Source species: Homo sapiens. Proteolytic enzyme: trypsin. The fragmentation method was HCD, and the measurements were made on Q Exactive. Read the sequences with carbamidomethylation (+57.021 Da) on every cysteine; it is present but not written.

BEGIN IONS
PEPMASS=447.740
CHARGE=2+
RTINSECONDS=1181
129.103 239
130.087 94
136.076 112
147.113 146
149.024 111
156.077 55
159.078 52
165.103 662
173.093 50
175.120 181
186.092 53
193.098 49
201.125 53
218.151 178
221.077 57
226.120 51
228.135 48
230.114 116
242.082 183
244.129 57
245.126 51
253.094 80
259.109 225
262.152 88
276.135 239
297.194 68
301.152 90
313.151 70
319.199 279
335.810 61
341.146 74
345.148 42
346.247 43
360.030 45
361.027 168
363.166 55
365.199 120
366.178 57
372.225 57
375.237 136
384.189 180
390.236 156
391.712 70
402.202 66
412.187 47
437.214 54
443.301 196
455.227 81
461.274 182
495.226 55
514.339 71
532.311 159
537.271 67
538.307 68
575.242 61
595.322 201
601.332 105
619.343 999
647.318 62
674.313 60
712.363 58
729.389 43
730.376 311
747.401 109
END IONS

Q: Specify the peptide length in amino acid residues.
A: It contains 9 residues.

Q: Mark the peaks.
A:
147.113 y1 +K
218.151 y2 +A
319.199 y3 +T
390.236 y4 +A
461.274 y5 +A
532.311 y6 +A
619.343 y7 +S
747.401 y8 +Q
276.135 b2 +FQ
363.166 b3 +S
129.103 y1-H2O
130.087 y1-NH3
201.125 y2-NH3
372.225 y4-H2O
601.332 y7-H2O
729.389 y8-H2O
730.376 y8-NH3
365.199 y8-H2O^2+
259.109 b2-NH3
159.078 SA internal
173.093 AT internal
226.120 AAT-H2O internal
230.114 SAA internal
244.129 AAT internal
301.152 SAAA internal

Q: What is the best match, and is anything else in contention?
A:
1. FQSAAATAK 99%

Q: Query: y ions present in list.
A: y1, y2, y3, y4, y5, y6, y7 and y8.

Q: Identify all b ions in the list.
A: b2 and b3.

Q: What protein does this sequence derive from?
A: Splicing regulator ARVCF (ARVCF, O00192), residues 849 to 857.